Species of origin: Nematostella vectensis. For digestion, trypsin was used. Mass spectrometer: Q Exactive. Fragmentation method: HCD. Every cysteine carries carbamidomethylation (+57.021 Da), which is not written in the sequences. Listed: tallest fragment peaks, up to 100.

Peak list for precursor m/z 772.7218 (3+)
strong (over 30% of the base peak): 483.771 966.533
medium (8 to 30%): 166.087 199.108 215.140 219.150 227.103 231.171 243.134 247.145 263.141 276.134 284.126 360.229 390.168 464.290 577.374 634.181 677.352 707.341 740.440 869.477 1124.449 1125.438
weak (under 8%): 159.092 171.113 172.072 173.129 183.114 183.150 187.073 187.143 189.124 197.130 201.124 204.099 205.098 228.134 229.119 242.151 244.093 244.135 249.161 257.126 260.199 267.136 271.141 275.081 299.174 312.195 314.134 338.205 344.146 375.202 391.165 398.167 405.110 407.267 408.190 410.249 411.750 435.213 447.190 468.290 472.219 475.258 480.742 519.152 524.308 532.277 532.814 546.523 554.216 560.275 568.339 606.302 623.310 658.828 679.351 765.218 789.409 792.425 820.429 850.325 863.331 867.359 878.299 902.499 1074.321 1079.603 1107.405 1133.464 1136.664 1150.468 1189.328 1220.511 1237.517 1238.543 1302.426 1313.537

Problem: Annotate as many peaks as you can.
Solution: 966.533 -> y8, 483.771 -> y8++, 1124.449 -> b9, 227.103 -> int PE, 247.145 -> b2, 740.440 -> y6, 464.290 -> y4, 707.341 -> int PEYLGF, 390.168 -> int PEY, 199.108 -> int PE-CO, 360.229 -> b3, 577.374 -> y5, 219.150 -> a2, 869.477 -> y7, 201.124 -> int DL-CO, 260.199 -> y2, 229.119 -> int DL, 1237.517 -> b10, 519.152 -> int DNCE, 560.275 -> int PEYLG, 205.098 -> int GF, 1079.603 -> y9, 1220.511 -> b10-NH3, 1107.405 -> b9-NH3, 475.258 -> y8-NH3++, 171.113 -> int LG, 407.267 -> y3, 863.331 -> b7-NH3, 275.081 -> int NC, 405.110 -> int CED, 606.302 -> b5

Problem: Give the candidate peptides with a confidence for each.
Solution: VFIMDNCEDLIPEYLGFIK
Posterior probability: 99%
Alternative assignments: none found

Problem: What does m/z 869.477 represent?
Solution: At m/z 869.477 the ion is y7, which denotes the last 7 residues (EYLGFIK), charge 1+.

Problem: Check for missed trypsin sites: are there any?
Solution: No site was missed.

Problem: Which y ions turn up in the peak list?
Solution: y2, y3, y4, y5, y6, y7, y8 and y9.